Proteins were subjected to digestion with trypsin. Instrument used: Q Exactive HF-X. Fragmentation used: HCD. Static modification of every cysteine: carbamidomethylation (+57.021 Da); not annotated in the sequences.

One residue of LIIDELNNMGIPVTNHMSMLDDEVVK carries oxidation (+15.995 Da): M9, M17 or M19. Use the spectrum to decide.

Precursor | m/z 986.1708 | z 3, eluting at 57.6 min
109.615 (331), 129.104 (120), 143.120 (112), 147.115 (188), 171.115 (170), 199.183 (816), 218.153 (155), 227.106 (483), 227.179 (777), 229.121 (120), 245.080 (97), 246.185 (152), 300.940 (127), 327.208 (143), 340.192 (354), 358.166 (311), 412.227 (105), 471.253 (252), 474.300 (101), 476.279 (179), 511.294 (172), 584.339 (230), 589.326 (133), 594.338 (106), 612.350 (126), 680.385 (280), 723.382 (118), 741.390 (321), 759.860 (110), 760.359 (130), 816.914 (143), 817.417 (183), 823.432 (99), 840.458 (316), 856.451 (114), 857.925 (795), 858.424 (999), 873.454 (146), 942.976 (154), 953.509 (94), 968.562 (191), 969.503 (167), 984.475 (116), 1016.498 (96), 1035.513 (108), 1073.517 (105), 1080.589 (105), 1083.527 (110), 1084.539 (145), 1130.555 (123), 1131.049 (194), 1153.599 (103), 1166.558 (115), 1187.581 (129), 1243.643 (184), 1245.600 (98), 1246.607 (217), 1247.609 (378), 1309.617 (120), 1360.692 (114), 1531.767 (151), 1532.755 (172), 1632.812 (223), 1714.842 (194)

The site is M9, and the peptide is written LIIDELNNM[Oxidation]GIPVTNHMSMLDDEVVK. Judged by y15²⁺ at 857.925, y17²⁺ at 942.976 and y15 at 1714.842, the fit is to M9 and not to M17. Judged by y15²⁺ at 857.925, y17²⁺ at 942.976 and y15 at 1714.842, the fit is to M9 and not to M19.

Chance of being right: 0.99
Explained peaks:
858.424: y15²⁺ 13C
199.183: a2
857.925: y15²⁺
227.179: b2
358.166: int(IDE)
471.253: int(IIDE)
584.339: b5
1714.842: y15
147.115: y1
942.976: y17²⁺
246.185: y2
589.326: y5
760.359: y13²⁺ 13C
129.104: y1-H2O
1166.558: y10
759.860: y13²⁺
1035.513: y9
1073.517: y19²⁺
412.227: int(PVTN)
474.300: y4
1016.498: y18²⁺